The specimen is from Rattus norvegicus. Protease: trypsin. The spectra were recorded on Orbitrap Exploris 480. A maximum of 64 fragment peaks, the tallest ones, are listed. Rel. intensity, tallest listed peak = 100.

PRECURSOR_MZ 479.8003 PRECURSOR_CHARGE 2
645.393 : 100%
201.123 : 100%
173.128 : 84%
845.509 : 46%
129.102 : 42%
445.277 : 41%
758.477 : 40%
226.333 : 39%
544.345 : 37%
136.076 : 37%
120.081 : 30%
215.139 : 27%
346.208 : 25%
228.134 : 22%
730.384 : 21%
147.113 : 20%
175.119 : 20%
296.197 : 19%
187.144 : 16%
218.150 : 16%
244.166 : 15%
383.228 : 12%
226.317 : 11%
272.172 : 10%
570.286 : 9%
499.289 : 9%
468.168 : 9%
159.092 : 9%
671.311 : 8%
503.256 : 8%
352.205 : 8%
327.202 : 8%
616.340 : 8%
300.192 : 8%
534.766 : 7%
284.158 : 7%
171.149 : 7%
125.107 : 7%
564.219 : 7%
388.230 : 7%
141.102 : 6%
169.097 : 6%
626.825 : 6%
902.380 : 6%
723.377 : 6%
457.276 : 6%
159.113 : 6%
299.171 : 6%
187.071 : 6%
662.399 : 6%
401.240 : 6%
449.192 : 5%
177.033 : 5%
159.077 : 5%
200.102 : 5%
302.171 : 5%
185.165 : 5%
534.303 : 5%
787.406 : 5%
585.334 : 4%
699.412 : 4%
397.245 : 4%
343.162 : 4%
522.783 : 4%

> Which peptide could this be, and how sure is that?
1. LSITVVQAK - high, 99%

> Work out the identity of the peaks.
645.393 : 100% y6
201.123 : 100% b2
173.128 : 84% a2
845.509 : 46% y8
129.102 : 42% y1-H2O
445.277 : 41% y4
758.477 : 40% y7
226.333 : 39% ?
544.345 : 37% y5
136.076 : 37% ?
120.081 : 30% ?
215.139 : 27% int IT
346.208 : 25% y3
228.134 : 22% int VQ
730.384 : 21% ?
147.113 : 20% y1
175.119 : 20% ?
296.197 : 19% b3-H2O
187.144 : 16% int IT-CO
218.150 : 16% y2
244.166 : 15% ?
383.228 : 12% ?
226.317 : 11% ?
272.172 : 10% ?
570.286 : 9% ?
499.289 : 9% ?
468.168 : 9% ?
159.092 : 9% ?
671.311 : 8% ?
503.256 : 8% ?
352.205 : 8% ?
327.202 : 8% int VVQ
616.340 : 8% ?
300.192 : 8% int TVV
534.766 : 7% ?
284.158 : 7% int SIT-H2O
171.149 : 7% ?
125.107 : 7% ?
564.219 : 7% ?
388.230 : 7% ?
141.102 : 6% ?
169.097 : 6% ?
626.825 : 6% ?
902.380 : 6% ?
723.377 : 6% ?
457.276 : 6% ?
159.113 : 6% ?
299.171 : 6% int VQA
187.071 : 6% ?
662.399 : 6% ?
401.240 : 6% int SITV
449.192 : 5% ?
177.033 : 5% ?
159.077 : 5% ?
200.102 : 5% int QA
302.171 : 5% int SIT
185.165 : 5% ?
534.303 : 5% ?
787.406 : 5% ?
585.334 : 4% ?
699.412 : 4% ?
397.245 : 4% b4-H2O
343.162 : 4% ?
522.783 : 4% ?

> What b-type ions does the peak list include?
b2.

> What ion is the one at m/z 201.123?
The ion observed at m/z 201.123 is b2. It represents the first 2 residues (LS), charge 1+.

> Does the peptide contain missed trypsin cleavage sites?
No.